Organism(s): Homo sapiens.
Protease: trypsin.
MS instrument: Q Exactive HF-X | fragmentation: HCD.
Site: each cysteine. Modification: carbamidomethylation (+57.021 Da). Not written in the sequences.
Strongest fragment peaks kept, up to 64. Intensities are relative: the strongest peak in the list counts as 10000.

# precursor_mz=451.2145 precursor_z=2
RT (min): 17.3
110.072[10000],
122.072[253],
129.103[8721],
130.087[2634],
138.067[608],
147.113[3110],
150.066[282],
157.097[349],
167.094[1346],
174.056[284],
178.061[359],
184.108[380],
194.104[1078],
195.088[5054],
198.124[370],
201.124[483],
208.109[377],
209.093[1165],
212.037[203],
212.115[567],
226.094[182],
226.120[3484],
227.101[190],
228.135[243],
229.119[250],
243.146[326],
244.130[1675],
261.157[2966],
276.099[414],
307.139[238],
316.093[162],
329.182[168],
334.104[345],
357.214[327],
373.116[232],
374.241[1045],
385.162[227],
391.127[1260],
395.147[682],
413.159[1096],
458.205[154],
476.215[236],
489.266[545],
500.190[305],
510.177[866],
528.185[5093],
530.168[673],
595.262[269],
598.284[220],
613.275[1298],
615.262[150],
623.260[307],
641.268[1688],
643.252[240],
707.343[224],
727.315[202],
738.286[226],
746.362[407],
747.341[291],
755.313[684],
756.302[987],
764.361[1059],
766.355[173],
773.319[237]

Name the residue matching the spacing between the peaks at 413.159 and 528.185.
Subtraction gives 115.026, which matches the residue mass of aspartate (D) (115.027).

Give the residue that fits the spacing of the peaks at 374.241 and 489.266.
Gap 115.025: aspartate (D), residue mass 115.027.

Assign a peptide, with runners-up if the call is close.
{"HGW(diox)DINK": "90%"}

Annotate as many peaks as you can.
110.072: immonium H
129.103: y1-H2O
130.087: y1-NH3
147.113: y1
167.094: a2
195.088: b2
201.124: internal DI-CO
228.135: internal IN
229.119: internal DI
243.146: y2-H2O
244.130: y2-NH3
261.157: y2
276.099: internal GW(diox)
334.104: internal W(diox)D
357.214: y3-NH3
374.241: y3
385.162: a3
391.127: internal GW(diox)D
395.147: b3-H2O
413.159: b3
489.266: y4
500.190: a4
510.177: b4-H2O
528.185: b4
613.275: a5
623.260: b5-H2O
641.268: b5
707.343: y5
727.315: a6
738.286: b6-NH3
755.313: b6
764.361: y6

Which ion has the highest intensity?
The peak at m/z 110.072 is assigned to immonium H, which represents the immonium ion of histidine.

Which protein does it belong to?
Interferon regulatory factor 1 (IRF1, P10914), residues 44 to 50.

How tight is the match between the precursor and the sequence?
Theoretical m/z 451.2118; mass error +6.1 ppm.